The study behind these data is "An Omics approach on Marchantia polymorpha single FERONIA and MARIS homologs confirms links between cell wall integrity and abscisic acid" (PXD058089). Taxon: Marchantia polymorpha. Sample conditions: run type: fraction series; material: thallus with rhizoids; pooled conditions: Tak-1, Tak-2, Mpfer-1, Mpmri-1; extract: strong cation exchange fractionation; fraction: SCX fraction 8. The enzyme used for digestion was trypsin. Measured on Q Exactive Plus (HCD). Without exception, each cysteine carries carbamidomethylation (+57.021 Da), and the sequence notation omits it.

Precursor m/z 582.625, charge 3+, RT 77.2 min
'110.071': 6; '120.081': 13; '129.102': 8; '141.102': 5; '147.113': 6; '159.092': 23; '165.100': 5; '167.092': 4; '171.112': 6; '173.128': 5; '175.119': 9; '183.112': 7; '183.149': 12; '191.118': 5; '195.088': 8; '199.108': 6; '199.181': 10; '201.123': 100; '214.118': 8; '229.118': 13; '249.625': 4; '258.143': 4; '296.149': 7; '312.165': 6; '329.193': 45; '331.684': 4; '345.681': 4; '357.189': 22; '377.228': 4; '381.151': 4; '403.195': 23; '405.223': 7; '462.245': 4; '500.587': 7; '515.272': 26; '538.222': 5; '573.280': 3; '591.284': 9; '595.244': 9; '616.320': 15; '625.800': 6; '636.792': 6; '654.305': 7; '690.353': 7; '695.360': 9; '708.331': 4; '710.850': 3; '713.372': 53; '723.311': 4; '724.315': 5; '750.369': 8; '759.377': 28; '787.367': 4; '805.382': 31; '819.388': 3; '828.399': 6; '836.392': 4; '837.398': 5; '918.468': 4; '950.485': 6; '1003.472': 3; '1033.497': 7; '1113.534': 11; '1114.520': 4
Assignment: DLPIGHGEVDPTWPGR - 99%
Calculated monoisotopic mass: 1744.8533 Da; Share of listed intensity explained: 68%; Bond coverage: 12 of 15; Observed mass: 1744.853 Da; Order not fixed by the main ion series: D1-L2, E8-V9, P14-G15
Fragment annotation:
'110.071': 6 (immonium H); '120.081': 13 (?); '129.102': 8 (?); '141.102': 5 (?); '147.113': 6 (?); '159.092': 23 (immonium W); '165.100': 5 (y3++); '167.092': 4 (internal GH-CO); '171.112': 6 (internal IG); '173.128': 5 (?); '175.119': 9 (y1); '183.112': 7 (?); '183.149': 12 (?); '191.118': 5 (?); '195.088': 8 (internal GH); '199.108': 6 (internal PT); '199.181': 10 (?); '201.123': 100 (a2); '214.118': 8 (?); '229.118': 13 (b2); '249.625': 4 (y4-NH3++); '258.143': 4 (y4++); '296.149': 7 (?); '312.165': 6 (y3-NH3); '329.193': 45 (y3); '331.684': 4 (?); '345.681': 4 (b7++); '357.189': 22 (y6++); '377.228': 4 (?); '381.151': 4 (internal GHGE); '403.195': 23 (?); '405.223': 7 (internal PIGH); '462.245': 4 (internal PIGHG); '500.587': 7 (?); '515.272': 26 (y4); '538.222': 5 (?); '573.280': 3 (?); '591.284': 9 (internal PIGHGE); '595.244': 9 (?); '616.320': 15 (y5); '625.800': 6 (y11++); '636.792': 6 (?); '654.305': 7 (y12++); '690.353': 7 (b7); '695.360': 9 (y6-H2O); '708.331': 4 (?); '710.850': 3 (y13++); '713.372': 53 (y6); '723.311': 4 (?); '724.315': 5 (?); '750.369': 8 (y14-H2O++); '759.377': 28 (y14++); '787.367': 4 (?); '805.382': 31 (?); '819.388': 3 (?); '828.399': 6 (y7); '836.392': 4 (?); '837.398': 5 (?); '918.468': 4 (b9); '950.485': 6 (?); '1003.472': 3 (?); '1033.497': 7 (b10); '1113.534': 11 (y10); '1114.520': 4 (?)